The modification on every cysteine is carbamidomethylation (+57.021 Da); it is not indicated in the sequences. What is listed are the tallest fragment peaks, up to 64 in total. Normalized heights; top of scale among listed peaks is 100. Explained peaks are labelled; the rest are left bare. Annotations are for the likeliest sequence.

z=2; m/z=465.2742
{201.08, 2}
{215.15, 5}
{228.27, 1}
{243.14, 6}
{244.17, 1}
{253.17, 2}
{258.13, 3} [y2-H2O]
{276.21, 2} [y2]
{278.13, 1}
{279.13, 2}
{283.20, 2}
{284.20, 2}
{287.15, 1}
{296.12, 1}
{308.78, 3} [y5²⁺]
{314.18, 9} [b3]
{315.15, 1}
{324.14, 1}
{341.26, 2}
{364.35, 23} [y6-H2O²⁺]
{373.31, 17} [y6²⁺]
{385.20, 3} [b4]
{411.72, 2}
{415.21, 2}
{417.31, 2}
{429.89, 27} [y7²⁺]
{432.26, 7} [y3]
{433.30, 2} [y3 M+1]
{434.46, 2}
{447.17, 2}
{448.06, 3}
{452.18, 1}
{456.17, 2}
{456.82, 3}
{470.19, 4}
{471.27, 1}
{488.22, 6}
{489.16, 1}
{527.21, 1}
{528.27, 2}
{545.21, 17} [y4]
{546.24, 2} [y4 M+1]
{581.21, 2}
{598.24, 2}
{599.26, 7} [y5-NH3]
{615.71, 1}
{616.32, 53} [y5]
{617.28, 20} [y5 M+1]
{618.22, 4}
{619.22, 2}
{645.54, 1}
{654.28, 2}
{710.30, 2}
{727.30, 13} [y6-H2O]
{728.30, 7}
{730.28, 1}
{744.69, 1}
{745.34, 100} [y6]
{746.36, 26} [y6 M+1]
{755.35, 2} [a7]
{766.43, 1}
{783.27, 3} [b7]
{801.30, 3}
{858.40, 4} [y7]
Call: ALEALREK (0.99)
Theoretical neutral mass: 928.5342 Da; Bond coverage: 7 of 7; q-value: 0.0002; From protein: Arginine--tRNA ligase (argS, P46906); Protein's organism: Bacillus subtilis; Measured neutral mass: 928.534 Da; Order not shown by the fragments: none

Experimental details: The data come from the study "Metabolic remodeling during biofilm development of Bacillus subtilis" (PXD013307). Sample from Bacillus subtilis subsp. subtilis NCIB 3610 = ATCC 6051 = DSM 10. Digestion enzyme: trypsin. Fragmentation: HCD. Fragment m/z values are accurate only to about 0.5.